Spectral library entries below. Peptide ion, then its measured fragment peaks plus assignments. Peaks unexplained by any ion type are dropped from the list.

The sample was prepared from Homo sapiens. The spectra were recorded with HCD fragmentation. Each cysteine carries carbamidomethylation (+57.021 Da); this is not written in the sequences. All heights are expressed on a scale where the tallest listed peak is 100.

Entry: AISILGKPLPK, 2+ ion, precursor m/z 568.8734
129.102, 24 <y1-H2O>
147.113, 7 <y1>
157.133, 100 <a2>
173.128, 39 <int(IS-CO)>
185.128, 30 <b2>
186.124, 12 <int(GK)>
199.180, 17 <int(IL-CO)>
201.123, 16 <int(IS)>
211.144, 9 <int(PL)>
226.155, 5 <y2-H2O>
227.175, 10 <int(IL)>
244.165, 48 <y2>
254.150, 25 <b3-H2O>
272.160, 29 <b3>
299.208, 7 <int(LGK)>
314.208, 5 <int(ISI)>
339.239, 7 <y3-H2O>
357.249, 6 <y3>
367.234, 16 <b4-H2O>
385.244, 7 <b4>
396.260, 14 <int(LGKP)>
454.302, 35 <y4>
639.418, 29 <y6>
752.502, 41 <y7>
865.587, 8 <y8>
952.619, 29 <y9>
Chance of being right: 0.99